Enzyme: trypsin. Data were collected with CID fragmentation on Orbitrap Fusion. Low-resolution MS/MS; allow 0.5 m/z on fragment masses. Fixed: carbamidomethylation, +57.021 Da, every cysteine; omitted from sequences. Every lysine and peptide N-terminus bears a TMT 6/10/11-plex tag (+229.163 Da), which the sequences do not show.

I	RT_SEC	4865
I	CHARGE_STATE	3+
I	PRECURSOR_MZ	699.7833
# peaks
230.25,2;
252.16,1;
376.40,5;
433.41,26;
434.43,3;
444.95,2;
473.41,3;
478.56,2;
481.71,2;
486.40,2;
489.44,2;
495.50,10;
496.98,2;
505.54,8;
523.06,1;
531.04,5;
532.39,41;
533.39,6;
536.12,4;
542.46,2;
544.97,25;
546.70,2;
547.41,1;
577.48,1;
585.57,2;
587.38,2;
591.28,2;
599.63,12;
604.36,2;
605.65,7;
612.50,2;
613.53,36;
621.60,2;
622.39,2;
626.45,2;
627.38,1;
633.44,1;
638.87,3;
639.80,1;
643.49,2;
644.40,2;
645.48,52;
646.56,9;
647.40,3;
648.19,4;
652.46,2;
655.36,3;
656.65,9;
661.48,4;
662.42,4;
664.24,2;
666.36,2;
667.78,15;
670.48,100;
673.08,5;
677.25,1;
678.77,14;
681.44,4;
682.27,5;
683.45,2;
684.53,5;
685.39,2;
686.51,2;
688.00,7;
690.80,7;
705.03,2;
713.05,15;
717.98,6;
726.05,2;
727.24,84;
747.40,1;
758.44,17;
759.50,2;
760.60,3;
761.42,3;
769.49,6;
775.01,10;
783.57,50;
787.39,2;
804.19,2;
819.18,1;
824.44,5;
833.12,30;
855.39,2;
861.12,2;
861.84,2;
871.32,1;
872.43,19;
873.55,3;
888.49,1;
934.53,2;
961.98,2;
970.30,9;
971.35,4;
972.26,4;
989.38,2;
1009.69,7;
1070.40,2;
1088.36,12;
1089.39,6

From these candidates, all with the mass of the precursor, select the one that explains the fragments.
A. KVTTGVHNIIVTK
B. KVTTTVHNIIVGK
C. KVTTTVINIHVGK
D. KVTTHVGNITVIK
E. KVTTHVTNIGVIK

Answer: B

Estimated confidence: 99%
Peak identities:
ion	m/z
b_8^2	670.48
b_9^2	727.24
y_4	645.48
b_10^2	783.57
y_3	532.39
b_7^2	613.53
b_11^2	833.12
y_2	433.41
b_6^2	544.97
y_6	872.43
y_5	758.44
b_5^2	495.50
y_4 iso1	646.56
y_7^2	505.54
y_7	1009.69
b_3-H2O	769.49
y_3 iso1	533.39
y_6 iso1	873.55
y_2 iso1	434.43